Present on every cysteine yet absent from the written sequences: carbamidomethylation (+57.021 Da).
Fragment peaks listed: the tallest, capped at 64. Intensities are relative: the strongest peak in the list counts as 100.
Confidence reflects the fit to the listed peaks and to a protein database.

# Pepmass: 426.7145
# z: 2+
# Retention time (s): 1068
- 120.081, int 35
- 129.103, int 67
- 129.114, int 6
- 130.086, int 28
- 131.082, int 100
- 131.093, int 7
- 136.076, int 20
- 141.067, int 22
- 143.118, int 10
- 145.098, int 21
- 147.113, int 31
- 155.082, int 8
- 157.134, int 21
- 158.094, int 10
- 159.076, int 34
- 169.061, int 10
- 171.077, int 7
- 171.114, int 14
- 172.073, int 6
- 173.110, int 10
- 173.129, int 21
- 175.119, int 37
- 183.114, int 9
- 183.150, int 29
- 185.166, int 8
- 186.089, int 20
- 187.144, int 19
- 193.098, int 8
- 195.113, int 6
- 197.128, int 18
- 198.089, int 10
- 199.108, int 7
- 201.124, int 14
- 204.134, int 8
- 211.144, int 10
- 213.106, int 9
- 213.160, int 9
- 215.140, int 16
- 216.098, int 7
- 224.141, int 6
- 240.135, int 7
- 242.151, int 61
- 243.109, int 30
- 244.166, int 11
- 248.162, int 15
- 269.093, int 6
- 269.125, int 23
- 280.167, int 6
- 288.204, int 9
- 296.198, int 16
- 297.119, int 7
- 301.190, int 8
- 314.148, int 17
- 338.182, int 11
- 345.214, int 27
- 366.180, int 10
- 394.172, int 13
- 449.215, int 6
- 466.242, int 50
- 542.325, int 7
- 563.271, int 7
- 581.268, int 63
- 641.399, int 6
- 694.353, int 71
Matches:
1. SALDQYR 99%
Elemental formula: C36H57N11O13
Theoretical neutral mass: 851.4137 Da
Precursor mass error: +0.8 ppm
Backbone bonds with an ion: 5 of 6
Protein: Plectin (PLEC, Q15149)
Protein positions: 4354-4360
Species: Homo sapiens
Neutral mass: 851.414 Da
Identified fragments: a2 at 131.082, y5 at 694.353, y4 at 581.268, y3 at 466.242, y1 at 175.119, b2 at 159.076, b2-H2O at 141.067, immonium Y at 136.076, y2 at 338.182, a3 at 244.166, y1-NH3 at 158.094, immonium R at 129.114, y3-NH3 at 449.215

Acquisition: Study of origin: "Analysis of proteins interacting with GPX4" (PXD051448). The biological material was derived from Homo sapiens. Experimental condition: strain: HEK293T; material: cell lysate; genotype: overexpression of Flag-GPX4; extract: anti-Flag immunoprecipitation. Protease: trypsin. The mass spectrometer used was LTQ Orbitrap, with HCD as the fragmentation method.